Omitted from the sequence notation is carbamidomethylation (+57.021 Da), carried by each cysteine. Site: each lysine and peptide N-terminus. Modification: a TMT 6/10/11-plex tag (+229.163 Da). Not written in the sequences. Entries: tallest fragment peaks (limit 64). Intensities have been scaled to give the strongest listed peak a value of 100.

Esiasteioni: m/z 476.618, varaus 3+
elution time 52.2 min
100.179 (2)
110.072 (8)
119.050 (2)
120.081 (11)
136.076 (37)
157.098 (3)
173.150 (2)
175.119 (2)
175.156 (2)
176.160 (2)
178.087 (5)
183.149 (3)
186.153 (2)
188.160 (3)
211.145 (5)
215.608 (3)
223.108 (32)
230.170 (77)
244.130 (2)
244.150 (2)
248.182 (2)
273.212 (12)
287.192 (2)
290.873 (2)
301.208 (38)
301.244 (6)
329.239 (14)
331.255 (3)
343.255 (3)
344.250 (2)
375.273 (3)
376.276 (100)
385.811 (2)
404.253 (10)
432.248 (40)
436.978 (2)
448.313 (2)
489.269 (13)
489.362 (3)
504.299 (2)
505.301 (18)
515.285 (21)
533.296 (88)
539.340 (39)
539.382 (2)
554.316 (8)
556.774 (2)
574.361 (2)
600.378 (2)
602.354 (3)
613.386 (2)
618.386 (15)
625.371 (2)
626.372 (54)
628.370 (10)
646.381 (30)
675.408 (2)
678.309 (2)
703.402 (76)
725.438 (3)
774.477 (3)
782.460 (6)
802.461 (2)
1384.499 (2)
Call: AMTLGVSYK
Estimated probability: 0.99
Mods: only the fixed ones
Molecular formula: C59[13C]8H112N12[15N]2O17S
Calculated mass: 1426.8260 Da
Intensity explained: 80%
Bonds covered: 8 of 8
Protein match: Titin (Ttn, A2ASS6)
Residues: 18162-18170
Observed mass: 1426.832 Da
Residues the ladder does not order: none
Identified fragments: 376.276 is y1, 539.340 is y2, 626.372 is y3, 725.438 is y4, 782.460 is y5, 301.208 is b1, 432.248 is b2, 533.296 is b3, 646.381 is b4, 703.402 is b5, 515.285 is b3-H2O, 628.370 is b4-H2O, 273.212 is a1, 404.253 is a2, 505.301 is a3, 618.386 is a4, 675.408 is a5, 157.098 is int. GV, 244.130 is int. GVS, 136.076 is imm Y, 230.170 is intact tag

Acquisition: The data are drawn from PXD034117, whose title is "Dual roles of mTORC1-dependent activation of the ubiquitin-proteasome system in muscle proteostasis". Species of origin: Mus musculus. Sample details: material: skeletal muscle. For digestion, trypsin was used. The mass spectrometer was Q Exactive HF.